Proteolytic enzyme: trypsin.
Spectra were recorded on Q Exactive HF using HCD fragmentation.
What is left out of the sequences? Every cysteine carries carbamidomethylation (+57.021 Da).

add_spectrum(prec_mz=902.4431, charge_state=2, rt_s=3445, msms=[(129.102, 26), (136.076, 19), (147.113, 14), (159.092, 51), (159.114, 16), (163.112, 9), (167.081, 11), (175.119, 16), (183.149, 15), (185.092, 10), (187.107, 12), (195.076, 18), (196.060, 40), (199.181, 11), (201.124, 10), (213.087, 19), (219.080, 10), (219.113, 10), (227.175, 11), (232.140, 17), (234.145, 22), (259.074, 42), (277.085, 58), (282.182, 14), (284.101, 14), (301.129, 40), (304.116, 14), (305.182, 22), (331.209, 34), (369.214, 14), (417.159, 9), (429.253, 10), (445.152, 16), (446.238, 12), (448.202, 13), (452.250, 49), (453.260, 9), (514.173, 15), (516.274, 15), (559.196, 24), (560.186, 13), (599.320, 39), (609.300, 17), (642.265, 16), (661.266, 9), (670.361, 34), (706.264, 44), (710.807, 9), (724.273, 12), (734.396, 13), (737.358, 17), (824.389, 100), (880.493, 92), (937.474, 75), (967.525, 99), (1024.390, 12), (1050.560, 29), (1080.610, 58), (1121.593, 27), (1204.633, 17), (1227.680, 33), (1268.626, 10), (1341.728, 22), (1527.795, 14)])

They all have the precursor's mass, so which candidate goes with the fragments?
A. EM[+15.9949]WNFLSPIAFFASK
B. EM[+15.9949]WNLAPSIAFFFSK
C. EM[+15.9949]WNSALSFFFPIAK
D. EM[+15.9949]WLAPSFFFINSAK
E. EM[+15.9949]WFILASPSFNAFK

EM[+15.9949]WNFLSPIAFFASK, choice A.

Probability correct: 99%
Assignments:
- 967.525: y9
- 880.493: y8
- 277.085: b2
- 1080.610: y10
- 159.092: imm W
- 452.250: y4
- 706.264: b5-H2O
- 259.074: b2-H2O
- 301.129: WN internal
- 599.320: y5
- 670.361: y6
- 1227.680: y11
- 129.102: y1-H2O
- 559.196: b4-H2O
- 234.145: y2
- 305.182: y3
- 1341.728: y12
- 213.087: b2-CH4SO
- 445.152: b3-H2O
- 1527.795: y13
- 282.182: PIA internal
- 369.214: SPIA internal
- 147.113: y1
- 560.186: b4-NH3
- 724.273: b5
- 167.081: SP-H2O internal
- 429.253: PIAF internal
- 219.113: AF internal
- 185.092: SP internal
- 201.124: LS internal
Another precursor seems to contribute: SVGADNYDAMLDSVM[+15.9949]ALISQYDVGR/3 at m/z 902.75, with y1 175.119, b2 187.107, y2 232.140, y3 331.209, y4 446.238, y5 609.300, y6 737.358, y7 824.389, y8 937.474, y9 1050.560, y10 1121.593, y11 1268.626